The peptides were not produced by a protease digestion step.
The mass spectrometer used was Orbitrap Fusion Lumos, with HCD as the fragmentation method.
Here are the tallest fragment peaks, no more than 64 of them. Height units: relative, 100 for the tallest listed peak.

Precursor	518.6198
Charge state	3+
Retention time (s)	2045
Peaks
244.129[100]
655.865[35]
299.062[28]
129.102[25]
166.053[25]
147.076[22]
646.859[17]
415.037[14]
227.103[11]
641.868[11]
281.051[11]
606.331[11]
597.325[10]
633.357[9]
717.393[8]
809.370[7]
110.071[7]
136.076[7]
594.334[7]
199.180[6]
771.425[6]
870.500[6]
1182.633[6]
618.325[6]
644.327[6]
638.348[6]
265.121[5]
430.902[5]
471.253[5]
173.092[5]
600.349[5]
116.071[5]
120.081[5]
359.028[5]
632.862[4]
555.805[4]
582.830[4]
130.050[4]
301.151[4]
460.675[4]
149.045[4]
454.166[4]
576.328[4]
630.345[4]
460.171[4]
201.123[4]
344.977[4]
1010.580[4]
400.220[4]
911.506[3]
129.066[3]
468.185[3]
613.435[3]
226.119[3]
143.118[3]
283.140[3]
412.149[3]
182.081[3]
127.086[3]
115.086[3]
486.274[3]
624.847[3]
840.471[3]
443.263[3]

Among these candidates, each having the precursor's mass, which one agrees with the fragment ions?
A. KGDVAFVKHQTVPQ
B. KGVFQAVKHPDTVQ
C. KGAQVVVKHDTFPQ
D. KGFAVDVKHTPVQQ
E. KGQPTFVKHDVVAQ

Best fit: A

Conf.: very high, 99%
Peak identities: y1+ at 147.076, y2+ at 244.129, b3+ at 301.151, b4+ at 400.220, b5+ at 471.253, b6+ at 618.325, b7+ at 717.393, b10++ at 555.805, b11++ at 606.331, b12++ at 655.865, y1-H2O+ at 129.066, y1-NH3+ at 130.050, y2-H2O+ at 226.119, y2-NH3+ at 227.103, b3-H2O+ at 283.140, b11-H2O++ at 597.325, b12-H2O++ at 646.859, a5+ at 443.263, TV internal at 201.123, imm H at 110.071, imm F at 120.081